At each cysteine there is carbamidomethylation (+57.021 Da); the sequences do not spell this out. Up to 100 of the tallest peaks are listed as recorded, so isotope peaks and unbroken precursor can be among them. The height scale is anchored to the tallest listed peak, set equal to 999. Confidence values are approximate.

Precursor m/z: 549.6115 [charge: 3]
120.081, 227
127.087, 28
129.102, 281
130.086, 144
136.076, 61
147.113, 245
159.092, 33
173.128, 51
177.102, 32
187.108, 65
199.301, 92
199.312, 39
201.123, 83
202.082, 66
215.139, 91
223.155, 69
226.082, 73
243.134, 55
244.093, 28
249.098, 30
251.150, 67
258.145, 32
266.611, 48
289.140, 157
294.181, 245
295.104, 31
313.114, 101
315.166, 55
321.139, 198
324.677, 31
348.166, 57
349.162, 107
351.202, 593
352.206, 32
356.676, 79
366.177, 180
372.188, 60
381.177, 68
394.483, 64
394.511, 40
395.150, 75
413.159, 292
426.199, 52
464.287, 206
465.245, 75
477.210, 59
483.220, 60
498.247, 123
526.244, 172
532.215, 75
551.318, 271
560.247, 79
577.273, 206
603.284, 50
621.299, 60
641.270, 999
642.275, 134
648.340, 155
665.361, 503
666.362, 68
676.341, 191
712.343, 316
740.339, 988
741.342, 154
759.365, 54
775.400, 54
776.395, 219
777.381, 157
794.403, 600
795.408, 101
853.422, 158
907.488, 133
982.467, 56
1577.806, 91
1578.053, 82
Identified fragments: 120.081: immonium F | 129.102: y1-H2O | 130.086: y1-NH3 | 147.113: y1 | 173.128: SL-CO internal | 201.123: SL internal | 202.082: NS internal | 215.139: LE-CO internal | 223.155: HI-CO internal | 226.082: EN-H2O internal | 243.134: LE internal | 244.093: EN internal | 251.150: HI internal | 258.145: SLG internal | 294.181: y2 | 315.166: NSL internal | 321.139: b5++ | 349.162: b3-CH4SO | 351.202: y3 | 352.206: y3 13C | 366.177: HID internal | 372.188: NSLG internal | 395.150: b3-H2O | 413.159: b3 | 464.287: y4 | 465.245: HIDV internal | 483.220: b8-NH3++ | 498.247: a4 | 526.244: b4 | 551.318: y5 | 577.273: b5-CH4SO | 641.270: b5 | 642.275: b5 13C | 648.340: y6-NH3 | 665.361: y6 | 666.362: y6 13C | 676.341: b6-CH4SO | 712.343: a6 | 740.339: b6 | 741.342: b6 13C | 776.395: y7-H2O | 777.381: y7-NH3 | 794.403: y7 | 795.408: y7 13C | 853.422: b7 | 907.488: y8 | 982.467: b8
Proposed sequence: M[Oxidation]QHIDVLENSLGFK, 99%
Modified residues: oxidation on M1
Formula: C72H115N19O23S
Monoisotopic mass: 1645.8134 Da
Backbone bonds with an ion: 11 of 13
Residues the ladder does not order: M1-H3

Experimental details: The sample comes from Rattus norvegicus. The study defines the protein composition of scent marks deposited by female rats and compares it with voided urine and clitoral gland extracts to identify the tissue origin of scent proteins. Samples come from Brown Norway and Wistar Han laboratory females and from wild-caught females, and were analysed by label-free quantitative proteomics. Recorded for this sample: method: nanoLC-MS/MS, data-dependent acquisition, label-free. Proteins were cut into peptides with trypsin.